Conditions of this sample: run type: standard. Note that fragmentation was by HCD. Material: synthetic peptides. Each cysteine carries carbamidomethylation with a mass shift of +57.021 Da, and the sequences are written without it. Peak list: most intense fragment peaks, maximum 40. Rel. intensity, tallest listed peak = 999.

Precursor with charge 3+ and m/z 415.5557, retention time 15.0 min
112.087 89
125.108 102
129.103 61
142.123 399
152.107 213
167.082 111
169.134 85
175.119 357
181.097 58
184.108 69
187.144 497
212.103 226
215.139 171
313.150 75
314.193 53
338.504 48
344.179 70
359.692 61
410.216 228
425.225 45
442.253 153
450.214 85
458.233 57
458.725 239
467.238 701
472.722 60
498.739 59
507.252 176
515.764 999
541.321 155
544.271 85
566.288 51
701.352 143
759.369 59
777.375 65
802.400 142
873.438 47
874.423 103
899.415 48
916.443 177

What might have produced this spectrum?
LTPNTCVQRR (firm)

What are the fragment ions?
immonium R-NH3: 112.087
y1: 175.119
int PN-CO: 184.108
a2: 187.144
int PN: 212.103
b2: 215.139
int TPN: 313.150
y2-NH3: 314.193
y8(3+): 344.179
y5(2+): 359.692
y6(2+): 410.216
y3-NH3: 442.253
y7-H2O(2+): 458.233
y7-NH3(2+): 458.725
y7(2+): 467.238
y8-NH3(2+): 507.252
y8(2+): 515.764
y4-NH3: 541.321
y9(2+): 566.288
y5-NH3: 701.352
y6-NH3: 802.400
y7-NH3: 916.443